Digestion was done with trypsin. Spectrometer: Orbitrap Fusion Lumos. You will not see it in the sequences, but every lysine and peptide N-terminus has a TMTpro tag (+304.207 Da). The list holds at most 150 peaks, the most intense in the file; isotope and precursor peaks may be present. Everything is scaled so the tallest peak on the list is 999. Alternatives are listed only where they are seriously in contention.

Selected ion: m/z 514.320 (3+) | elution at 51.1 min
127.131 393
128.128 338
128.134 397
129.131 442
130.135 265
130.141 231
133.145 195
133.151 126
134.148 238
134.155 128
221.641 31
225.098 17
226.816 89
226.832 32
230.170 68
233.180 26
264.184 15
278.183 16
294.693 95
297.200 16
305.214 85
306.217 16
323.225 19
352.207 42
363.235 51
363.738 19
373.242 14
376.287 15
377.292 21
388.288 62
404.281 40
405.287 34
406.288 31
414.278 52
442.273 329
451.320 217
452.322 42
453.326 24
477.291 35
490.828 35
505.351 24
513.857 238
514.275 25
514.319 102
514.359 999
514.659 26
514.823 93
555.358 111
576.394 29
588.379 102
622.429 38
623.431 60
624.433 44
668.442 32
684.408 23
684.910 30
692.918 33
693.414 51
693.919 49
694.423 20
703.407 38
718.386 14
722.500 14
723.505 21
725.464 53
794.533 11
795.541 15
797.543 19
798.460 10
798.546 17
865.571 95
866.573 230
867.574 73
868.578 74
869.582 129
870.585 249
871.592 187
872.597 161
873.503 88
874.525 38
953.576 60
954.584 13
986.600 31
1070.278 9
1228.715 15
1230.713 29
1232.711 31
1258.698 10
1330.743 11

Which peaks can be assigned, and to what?
451.320 is y(1) | 588.379 is y(2) | 294.693 is y(2)²⁺ | 703.407 is y(3) | 352.207 is y(3)²⁺ | 986.600 is y(6) | 442.273 is b(1) | 221.641 is b(1)²⁺ | 555.358 is b(2) | 278.183 is b(2)²⁺ | 668.442 is b(3) | 725.464 is b(4) | 363.235 is b(4)²⁺ | 953.576 is b(6) | 477.291 is b(6)²⁺ | 414.278 is a(1) | 514.319 is parent³⁺ | 305.214 is tag ion | 127.131 is reporter | 128.128 is reporter | 128.134 is reporter | 129.131 is reporter | 130.135 is reporter | 130.141 is reporter | 133.145 is reporter | 133.151 is reporter | 134.148 is reporter | 134.155 is reporter | 306.217 is tag ion iso1 | 363.738 is b(4)²⁺ iso1 | 452.322 is y(1) iso1 | 453.326 is y(1) iso2 | 954.584 is b(6) iso1

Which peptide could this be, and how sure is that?
1. HILGLDHK [secure]

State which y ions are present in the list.
y1, y2, y3 and y6.